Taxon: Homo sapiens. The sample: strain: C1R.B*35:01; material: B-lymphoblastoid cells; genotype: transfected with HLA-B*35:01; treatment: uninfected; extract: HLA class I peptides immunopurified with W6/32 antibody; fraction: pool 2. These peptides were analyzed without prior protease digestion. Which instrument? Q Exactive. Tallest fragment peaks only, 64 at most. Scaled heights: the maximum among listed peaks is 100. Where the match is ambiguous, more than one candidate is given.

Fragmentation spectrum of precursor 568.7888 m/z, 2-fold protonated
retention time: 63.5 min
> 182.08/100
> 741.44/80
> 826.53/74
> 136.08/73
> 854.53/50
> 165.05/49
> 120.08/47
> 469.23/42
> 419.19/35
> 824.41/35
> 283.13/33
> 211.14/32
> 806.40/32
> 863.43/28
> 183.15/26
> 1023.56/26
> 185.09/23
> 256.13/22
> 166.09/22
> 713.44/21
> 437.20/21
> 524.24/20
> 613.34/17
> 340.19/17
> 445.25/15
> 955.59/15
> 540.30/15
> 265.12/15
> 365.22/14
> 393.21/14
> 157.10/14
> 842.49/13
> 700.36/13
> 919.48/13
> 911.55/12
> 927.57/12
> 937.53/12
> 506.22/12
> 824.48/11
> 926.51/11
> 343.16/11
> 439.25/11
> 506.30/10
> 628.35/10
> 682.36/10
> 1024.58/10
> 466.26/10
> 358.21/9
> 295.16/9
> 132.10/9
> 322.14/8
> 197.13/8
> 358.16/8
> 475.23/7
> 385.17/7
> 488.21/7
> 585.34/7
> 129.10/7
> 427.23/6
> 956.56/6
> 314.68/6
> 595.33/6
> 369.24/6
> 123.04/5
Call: SPAPLFSPGTY [high]
Modifications: none; Formula: C54H77N11O16; Error: +7.1 ppm; Intensity explained: 38%; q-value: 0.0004; From protein: Opsin-3 (OPN3, Q9H1Y3); Residues: 31-41; Protein's organism: Homo sapiens
Explained peaks:
136.08,Imm-Y
157.10,a2
182.08,y1
185.09,b2
256.13,b3
265.12,y2-H2O
283.13,y2
322.14,y3-H2O
343.16,SPGT internal
358.21,PLF internal
419.19,y4-H2O
437.20,y4
445.25,PLFS internal
466.26,b5
506.22,y5-H2O
524.24,y5
585.34,a6
595.33,b6-H2O
613.34,b6
682.36,b7-H2O
700.36,b7
863.43,y8-H2O